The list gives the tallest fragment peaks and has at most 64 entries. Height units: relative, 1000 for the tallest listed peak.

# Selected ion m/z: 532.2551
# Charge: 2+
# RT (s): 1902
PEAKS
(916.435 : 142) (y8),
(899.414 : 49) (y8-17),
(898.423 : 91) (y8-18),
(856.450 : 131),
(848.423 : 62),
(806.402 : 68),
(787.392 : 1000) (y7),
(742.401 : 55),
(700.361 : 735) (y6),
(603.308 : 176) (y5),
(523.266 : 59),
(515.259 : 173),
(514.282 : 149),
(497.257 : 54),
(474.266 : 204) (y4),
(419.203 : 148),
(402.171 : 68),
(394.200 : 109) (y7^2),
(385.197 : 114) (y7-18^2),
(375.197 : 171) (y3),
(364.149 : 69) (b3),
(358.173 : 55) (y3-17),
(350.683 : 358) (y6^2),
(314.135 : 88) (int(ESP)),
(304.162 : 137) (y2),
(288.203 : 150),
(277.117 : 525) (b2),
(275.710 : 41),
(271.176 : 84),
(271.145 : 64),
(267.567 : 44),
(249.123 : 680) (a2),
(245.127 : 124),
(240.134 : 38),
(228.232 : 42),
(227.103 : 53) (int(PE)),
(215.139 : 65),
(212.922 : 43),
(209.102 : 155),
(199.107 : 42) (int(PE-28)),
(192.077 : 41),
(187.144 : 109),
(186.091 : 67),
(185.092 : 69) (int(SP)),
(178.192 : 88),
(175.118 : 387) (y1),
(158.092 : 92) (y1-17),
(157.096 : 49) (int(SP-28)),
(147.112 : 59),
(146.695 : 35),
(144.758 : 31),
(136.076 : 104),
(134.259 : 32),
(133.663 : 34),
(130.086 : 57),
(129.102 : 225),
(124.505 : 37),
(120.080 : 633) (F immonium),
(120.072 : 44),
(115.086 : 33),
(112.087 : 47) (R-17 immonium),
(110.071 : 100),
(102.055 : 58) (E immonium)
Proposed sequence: FESPEVAER (prob. 99%)
Modified residues: none
Chemical formula: C46H70N12O17
Precursor error: -2.4 ppm
Matched intensity: 68%
Source protein: Heterogeneous nuclear ribonucleoprotein M (HNRNPM, P52272)
Observed mass: 1062.496 Da

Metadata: Species: Homo sapiens. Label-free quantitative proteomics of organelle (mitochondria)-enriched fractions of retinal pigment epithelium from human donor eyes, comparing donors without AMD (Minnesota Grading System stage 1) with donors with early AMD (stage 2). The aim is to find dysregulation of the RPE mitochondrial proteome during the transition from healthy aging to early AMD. Experimental condition: material: retinal pigment epithelium, organelle-enriched fraction; clinical group: early AMD (Minnesota Grading System stage 2). Digestion protease: trypsin. These spectra were measured on Orbitrap Fusion Lumos.